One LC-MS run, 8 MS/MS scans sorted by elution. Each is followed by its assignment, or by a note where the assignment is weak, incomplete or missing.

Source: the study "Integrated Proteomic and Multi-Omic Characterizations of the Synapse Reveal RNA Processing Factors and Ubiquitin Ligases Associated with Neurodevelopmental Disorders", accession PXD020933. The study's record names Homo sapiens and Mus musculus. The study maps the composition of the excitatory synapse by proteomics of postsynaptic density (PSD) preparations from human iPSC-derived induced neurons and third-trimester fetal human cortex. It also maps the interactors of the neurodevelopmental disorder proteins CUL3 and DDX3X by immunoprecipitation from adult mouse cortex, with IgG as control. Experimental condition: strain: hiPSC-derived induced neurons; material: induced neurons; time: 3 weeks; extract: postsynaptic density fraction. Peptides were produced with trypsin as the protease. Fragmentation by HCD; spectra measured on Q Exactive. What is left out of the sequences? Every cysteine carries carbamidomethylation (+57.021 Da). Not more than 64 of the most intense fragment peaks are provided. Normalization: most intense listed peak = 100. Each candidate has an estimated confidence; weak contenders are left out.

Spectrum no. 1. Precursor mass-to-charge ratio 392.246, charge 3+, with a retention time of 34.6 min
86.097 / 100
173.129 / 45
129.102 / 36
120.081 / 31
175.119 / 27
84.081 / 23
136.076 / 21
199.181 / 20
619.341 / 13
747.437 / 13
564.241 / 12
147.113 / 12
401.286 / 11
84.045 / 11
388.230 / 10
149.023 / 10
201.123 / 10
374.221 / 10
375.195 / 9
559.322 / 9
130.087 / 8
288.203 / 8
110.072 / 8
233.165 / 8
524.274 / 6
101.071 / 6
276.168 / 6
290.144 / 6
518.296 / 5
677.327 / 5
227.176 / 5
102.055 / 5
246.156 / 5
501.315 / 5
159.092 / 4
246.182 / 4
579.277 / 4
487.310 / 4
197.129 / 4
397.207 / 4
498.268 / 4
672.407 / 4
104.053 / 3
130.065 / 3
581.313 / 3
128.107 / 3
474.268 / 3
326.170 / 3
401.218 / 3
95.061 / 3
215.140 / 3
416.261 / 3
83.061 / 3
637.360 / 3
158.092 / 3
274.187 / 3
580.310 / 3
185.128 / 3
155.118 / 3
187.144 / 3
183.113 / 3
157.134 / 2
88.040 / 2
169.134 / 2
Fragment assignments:
84.045  Imm-E-18
84.081  Imm-K-17
86.097  Imm-L/I
102.055  Imm-E
158.092  y1-17
173.129  a2
175.119  y1
183.113  b2-18
201.123  b2
276.168  y2
374.221  y6^2+
487.310  y8^2+
518.296  y4
619.341  y5
747.437  y6
Leading candidate: TVLIKTIETR at M+1
Match confidence: 0.99
Mods: none
Chemical formula: C52H96N14O16
Explained intensity: 45%
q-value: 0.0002

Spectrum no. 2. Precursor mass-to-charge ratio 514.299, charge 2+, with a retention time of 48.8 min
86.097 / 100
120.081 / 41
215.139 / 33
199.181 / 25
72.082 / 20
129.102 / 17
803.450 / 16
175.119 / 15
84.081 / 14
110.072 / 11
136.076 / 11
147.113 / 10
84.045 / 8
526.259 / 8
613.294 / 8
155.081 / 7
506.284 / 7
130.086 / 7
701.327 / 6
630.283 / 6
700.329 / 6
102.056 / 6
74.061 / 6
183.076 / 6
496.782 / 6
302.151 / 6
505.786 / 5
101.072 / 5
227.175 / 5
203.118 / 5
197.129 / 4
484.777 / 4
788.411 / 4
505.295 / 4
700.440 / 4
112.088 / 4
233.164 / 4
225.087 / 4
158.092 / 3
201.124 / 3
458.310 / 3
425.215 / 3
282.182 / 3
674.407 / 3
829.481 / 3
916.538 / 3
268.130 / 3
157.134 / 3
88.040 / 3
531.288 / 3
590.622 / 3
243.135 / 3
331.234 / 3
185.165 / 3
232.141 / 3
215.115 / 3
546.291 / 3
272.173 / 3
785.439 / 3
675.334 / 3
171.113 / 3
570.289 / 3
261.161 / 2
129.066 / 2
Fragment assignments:
84.045  Imm-E-18
86.097  Imm-L/I
102.056  Imm-E
112.088  Imm-R-17
158.092  y1-17
175.119  y1
215.115  y2-17
232.141  y2
458.310  y4
505.295  precursor-18^2+
505.786  precursor-17^2+
506.284  precursor-17^2+ iso1
570.289  b4
700.440  y6
829.481  y7
Leading candidate: [Acetyl]-RELELLGR
Match confidence: 0.65

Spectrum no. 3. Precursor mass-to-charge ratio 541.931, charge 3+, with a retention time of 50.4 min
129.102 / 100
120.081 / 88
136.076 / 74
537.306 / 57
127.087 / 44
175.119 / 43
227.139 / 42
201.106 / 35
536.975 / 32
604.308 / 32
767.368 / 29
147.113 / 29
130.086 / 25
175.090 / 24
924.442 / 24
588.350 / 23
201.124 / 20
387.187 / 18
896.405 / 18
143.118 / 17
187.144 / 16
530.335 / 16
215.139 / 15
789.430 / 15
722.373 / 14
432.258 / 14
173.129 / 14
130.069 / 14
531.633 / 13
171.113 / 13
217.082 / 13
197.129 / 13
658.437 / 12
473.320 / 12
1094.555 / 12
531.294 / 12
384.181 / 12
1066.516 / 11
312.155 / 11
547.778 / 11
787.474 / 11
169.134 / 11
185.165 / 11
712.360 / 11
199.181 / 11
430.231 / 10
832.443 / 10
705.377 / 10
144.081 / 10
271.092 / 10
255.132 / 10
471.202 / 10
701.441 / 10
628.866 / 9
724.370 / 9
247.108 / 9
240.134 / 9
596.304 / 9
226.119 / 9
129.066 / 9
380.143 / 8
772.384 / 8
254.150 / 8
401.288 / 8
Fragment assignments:
136.076  Imm-Y
175.119  y1
201.106  a2
384.181  y6^2+
387.187  int. DTLG
432.258  y3
604.308  y5
767.368  y6
896.405  y7
1066.516  y9
Leading candidate: [Delta:H(2)C(2)]-AMDTLGIEYGDKER
Match confidence: 0.35

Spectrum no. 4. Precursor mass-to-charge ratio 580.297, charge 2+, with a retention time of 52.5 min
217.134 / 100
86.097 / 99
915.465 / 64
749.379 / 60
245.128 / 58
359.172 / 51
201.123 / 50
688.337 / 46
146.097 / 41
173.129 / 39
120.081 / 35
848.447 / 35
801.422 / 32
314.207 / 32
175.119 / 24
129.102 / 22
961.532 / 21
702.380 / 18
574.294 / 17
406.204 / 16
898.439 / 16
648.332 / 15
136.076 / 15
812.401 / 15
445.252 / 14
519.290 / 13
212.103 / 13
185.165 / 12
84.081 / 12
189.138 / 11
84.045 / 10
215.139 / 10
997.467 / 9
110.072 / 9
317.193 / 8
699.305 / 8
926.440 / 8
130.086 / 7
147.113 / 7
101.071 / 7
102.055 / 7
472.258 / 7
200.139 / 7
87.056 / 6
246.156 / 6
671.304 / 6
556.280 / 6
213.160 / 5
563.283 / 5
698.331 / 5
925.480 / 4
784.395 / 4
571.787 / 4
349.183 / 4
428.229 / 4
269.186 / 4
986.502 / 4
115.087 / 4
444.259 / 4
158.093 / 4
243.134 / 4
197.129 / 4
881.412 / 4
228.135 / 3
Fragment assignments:
84.045  Imm-E-18
86.097  Imm-L/I
87.056  Imm-N
101.071  Imm-Q
102.055  Imm-E
120.081  Imm-F
146.097  a1
158.093  y1-17
175.119  y1
200.139  int. NL-28
217.134  a2
228.135  int. NL
245.128  b2
246.156  y2
317.193  y3
359.172  b3
428.229  y4-17
444.259  a4
445.252  y4
472.258  b4
556.280  y5-18
571.787  precursor-17^2+
574.294  y5
688.337  y6
784.395  y7-17
801.422  y7
898.439  y8-17
915.465  y8
986.502  y9
Leading candidate: [Delta:H(2)C(2)]-FANLNEQAAR
Match confidence: 0.85
Mods: an acetaldehyde adduct on the N-terminus
Explained intensity: 58%
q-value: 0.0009

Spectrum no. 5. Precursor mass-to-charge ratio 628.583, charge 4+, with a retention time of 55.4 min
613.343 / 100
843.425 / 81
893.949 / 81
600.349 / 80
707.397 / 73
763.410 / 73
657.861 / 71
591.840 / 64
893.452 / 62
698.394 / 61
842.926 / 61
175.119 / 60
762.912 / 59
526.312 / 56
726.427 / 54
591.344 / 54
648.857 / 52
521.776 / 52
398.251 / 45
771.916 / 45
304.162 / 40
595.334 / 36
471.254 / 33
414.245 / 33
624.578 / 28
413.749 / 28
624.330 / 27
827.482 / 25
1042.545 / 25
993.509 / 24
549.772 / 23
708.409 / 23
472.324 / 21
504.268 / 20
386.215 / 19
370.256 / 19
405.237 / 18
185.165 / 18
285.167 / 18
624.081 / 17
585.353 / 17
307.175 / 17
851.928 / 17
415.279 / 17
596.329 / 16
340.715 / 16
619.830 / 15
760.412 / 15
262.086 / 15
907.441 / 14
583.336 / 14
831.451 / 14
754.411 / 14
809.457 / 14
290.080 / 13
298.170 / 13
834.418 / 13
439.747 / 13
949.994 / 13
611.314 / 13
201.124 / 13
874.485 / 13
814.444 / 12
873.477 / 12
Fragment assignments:
175.119  y1
201.124  int. SL
262.086  int. TC
285.167  b2
298.170  b5-18^2+
307.175  b5^2+
370.256  a3
398.251  b3
405.237  b7-18^2+
414.245  b7^2+
472.324  y4
526.312  b4
549.772  b9^2+
591.344  y11-18^2+
591.840  y11-17^2+
595.334  b5-18
600.349  y11^2+
613.343  b5
624.081  precursor-18^4+
624.330  precursor-17^4+
624.578  precursor-17^4+ iso1
648.857  y12-18^2+
657.861  y12^2+
707.397  y13^2+
726.427  b6
762.912  y14^2+
763.410  y14^2+ iso1
809.457  b7-18
827.482  b7
834.418  y15-17^2+
842.926  y15^2+
843.425  y15^2+ iso1
873.477  y8
874.485  y8 iso1
893.452  y16^2+
893.949  y16^2+ iso1
949.994  y17^2+
993.509  y18^2+
Leading candidate: RQIQSLTCE[Dehydrated]VDGLRGTNEALLR
Match confidence: 0.70
Lower-ranked matches: RQIQSLTCEVD[Dehydrated]GLRGTNEALLR [0.10]; RQIQSLT[Dehydrated]CEVDGLRGTNEALLR [0.05]

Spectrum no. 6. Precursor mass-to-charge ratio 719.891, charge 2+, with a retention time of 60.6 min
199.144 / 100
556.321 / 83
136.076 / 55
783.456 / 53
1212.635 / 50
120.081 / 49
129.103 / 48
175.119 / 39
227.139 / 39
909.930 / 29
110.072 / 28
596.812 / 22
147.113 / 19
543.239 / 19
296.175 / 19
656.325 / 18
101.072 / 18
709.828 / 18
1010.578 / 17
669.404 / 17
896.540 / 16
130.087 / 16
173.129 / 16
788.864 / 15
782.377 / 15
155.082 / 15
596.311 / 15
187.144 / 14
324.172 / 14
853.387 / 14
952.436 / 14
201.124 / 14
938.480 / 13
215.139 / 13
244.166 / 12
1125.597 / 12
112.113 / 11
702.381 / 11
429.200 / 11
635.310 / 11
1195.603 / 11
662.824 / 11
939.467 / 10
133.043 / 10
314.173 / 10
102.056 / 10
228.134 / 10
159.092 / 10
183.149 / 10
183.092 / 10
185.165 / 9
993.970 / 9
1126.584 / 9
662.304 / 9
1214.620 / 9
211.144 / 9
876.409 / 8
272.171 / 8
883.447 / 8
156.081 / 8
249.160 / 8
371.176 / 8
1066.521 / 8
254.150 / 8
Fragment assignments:
101.072  Imm-Q
173.129  int. LS-28
175.119  y1
183.149  int. LP-28
199.144  a2
201.124  int. LS
211.144  int. LP
227.139  b2
228.134  int. NI
314.173  b3
429.200  b4
543.239  b5
556.321  y5
656.325  b6
669.404  y6
783.456  y7
883.447  b8
896.540  y8
1010.578  y9
1125.597  y10
1195.603  y11-17
1212.635  y11
Leading candidate: [Delta:H(2)C(2)]-SLSDNINLPQGVR
Match confidence: 0.70

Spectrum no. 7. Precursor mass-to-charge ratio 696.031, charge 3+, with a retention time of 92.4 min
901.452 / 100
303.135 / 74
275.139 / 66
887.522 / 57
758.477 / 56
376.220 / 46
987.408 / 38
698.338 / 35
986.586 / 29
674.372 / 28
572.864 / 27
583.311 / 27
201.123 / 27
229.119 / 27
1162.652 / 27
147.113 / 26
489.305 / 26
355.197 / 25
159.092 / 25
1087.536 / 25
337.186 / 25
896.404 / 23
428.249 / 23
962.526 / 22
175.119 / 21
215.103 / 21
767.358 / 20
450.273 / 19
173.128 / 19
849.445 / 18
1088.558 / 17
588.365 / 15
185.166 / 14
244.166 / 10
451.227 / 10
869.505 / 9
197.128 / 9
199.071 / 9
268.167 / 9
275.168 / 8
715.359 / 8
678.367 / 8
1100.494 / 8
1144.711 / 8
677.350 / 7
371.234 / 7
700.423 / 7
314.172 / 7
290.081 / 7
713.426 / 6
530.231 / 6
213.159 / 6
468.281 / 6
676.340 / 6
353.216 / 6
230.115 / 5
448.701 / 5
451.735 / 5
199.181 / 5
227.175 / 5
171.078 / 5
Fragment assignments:
147.113  y1
197.128  b2
275.168  y2
337.186  b4-18
355.197  b4
371.234  y7-17^2+
376.220  y3
450.273  b5-18
468.281  b5
489.305  y4
583.311  b6
588.365  y5
698.338  b7
758.477  y7
869.505  y8-18
887.522  y8
986.586  y9
987.408  b9
1100.494  b10
Leading candidate: [Delta:H(2)C(2)]-LGGTIDDCELVEGLVLTQK
Match confidence: 0.85
Mods: an acetaldehyde adduct on the N-terminus
Explained intensity: 38%
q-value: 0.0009

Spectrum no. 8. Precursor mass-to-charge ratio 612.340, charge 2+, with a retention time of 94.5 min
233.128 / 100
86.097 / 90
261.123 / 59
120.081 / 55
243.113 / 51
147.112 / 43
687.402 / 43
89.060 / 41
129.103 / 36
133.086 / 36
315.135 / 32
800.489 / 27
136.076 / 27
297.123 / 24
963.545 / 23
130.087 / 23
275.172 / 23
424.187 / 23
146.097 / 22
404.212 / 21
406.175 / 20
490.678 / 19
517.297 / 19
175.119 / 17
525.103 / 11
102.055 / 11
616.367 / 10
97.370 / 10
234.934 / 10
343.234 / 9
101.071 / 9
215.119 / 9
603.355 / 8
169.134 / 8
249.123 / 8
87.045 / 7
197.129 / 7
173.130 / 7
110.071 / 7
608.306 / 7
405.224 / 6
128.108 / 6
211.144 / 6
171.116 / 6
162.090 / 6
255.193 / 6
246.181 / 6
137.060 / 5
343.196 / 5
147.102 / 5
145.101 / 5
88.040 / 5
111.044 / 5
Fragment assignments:
86.097  Imm-L/I
102.055  Imm-E
120.081  Imm-F
129.103  y1-18
130.087  y1-17
136.076  Imm-Y
146.097  a1
147.102  a1 iso1
147.112  y1
233.128  a2
243.113  b2-18
261.123  b2
275.172  y3
404.212  y4
406.175  b3-18
424.187  b3
517.297  y5
608.306  b5
616.367  y6
687.402  y7
800.489  y8
963.545  y9
Leading candidate: [Delta:H(2)C(2)]-FSYLAVIEGAK
Match confidence: 0.85
Mods: an acetaldehyde adduct on the N-terminus
Explained intensity: 68%
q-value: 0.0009